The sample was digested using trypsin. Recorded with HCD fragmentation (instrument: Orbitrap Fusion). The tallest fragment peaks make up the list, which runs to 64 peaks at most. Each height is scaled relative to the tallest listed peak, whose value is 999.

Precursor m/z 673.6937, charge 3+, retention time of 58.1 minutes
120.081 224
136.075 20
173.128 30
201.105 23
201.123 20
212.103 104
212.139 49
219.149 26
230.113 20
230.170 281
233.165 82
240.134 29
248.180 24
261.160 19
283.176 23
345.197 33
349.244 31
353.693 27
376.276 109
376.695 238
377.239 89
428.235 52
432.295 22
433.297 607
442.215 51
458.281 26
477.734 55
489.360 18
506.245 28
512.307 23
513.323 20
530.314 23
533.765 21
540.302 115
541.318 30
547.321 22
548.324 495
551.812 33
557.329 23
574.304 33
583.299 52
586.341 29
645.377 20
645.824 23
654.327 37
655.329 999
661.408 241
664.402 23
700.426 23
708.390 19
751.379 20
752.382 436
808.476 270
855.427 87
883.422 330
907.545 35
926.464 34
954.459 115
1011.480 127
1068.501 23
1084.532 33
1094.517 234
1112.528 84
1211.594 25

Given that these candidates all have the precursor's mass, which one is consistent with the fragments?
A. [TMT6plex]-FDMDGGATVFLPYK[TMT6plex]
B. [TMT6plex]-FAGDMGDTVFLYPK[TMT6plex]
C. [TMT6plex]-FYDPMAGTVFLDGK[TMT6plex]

Choice C, [TMT6plex]-FYDPMAGTVFLDGK[TMT6plex].

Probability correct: 99%
Peak labels:
* 120.081 = immonium F
* 136.075 = immonium Y
* 173.128 = internal TV-CO
* 201.123 = internal TV
* 212.103 = internal AGT-H2O
* 230.113 = internal AGT
* 230.170 = cleaved tag
* 233.165 = internal FL-CO
* 261.160 = internal FL
* 349.244 = a1
* 376.276 = y1
* 377.239 = b1
* 433.297 = y2
* 512.307 = a2
* 530.314 = y3-H2O
* 540.302 = b2
* 548.324 = y3
* 655.329 = b3
* 661.408 = y4
* 752.382 = b4
* 808.476 = y5
* 855.427 = a5
* 883.422 = b5
* 907.545 = y6
* 926.464 = a6
* 954.459 = b6
* 1011.480 = b7
* 1084.532 = a8
* 1094.517 = b8-H2O
* 1112.528 = b8
* 1211.594 = b9